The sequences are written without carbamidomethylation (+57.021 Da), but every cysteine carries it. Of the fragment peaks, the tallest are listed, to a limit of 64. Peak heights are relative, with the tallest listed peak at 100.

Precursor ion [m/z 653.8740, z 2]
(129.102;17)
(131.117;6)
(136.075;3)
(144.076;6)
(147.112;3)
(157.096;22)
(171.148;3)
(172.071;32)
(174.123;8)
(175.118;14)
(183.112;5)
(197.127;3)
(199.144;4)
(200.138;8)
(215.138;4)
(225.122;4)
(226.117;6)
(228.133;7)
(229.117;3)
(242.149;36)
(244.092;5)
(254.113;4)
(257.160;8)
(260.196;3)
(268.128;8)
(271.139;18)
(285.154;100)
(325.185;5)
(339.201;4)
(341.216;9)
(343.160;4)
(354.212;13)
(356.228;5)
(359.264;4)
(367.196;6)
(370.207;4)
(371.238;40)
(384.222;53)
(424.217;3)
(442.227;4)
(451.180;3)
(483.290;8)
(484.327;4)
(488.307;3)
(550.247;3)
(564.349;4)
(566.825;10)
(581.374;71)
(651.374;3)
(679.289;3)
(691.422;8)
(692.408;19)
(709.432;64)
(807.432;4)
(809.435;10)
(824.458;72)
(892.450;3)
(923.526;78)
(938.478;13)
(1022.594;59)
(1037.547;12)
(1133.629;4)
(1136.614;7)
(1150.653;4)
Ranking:
  [Carbamyl]-LQVVDQPLPVR (confidence 0.99)
Error: -5.4 ppm | Bond coverage: 9 of 10 | Order taken from the database: P9-V10
Ions assigned:
| m/z | ion |
|---|---|
| 175.118 | y1 |
| 371.238 | y3 |
| 484.327 | y4 |
| 581.374 | y5 |
| 709.432 | y6 |
| 824.458 | y7 |
| 923.526 | y8 |
| 1022.594 | y9 |
| 1150.653 | y10 |
| 157.096 | b1 |
| 285.154 | b2 |
| 384.222 | b3 |
| 483.290 | b4 |
| 354.212 | y3-NH3 |
| 564.349 | y5-NH3 |
| 692.408 | y6-NH3 |
| 807.432 | y7-NH3 |
| 1133.629 | y10-NH3 |
| 566.825 | y10-H2O 2+ |
| 268.128 | b2-NH3 |
| 367.196 | b3-NH3 |
| 129.102 | a1 |
| 257.160 | a2 |
| 356.228 | a3 |
| 171.148 | internal VV-CO |
| 197.127 | internal PV |
| 199.144 | internal VV |
| 200.138 | internal QV-CO |
| 226.117 | internal QP |
| 228.133 | internal QV |
| 244.092 | internal DQ |
| 339.201 | internal QPL |
| 343.160 | internal VDQ |
| 442.227 | internal QVVD |

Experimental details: organism=Homo sapiens. Experimental condition: run type: fraction series; strain: HEK293; material: cells; dose: 1 mg peptide; fraction: 01. The digesting enzyme was trypsin. Fragmentation | HCD.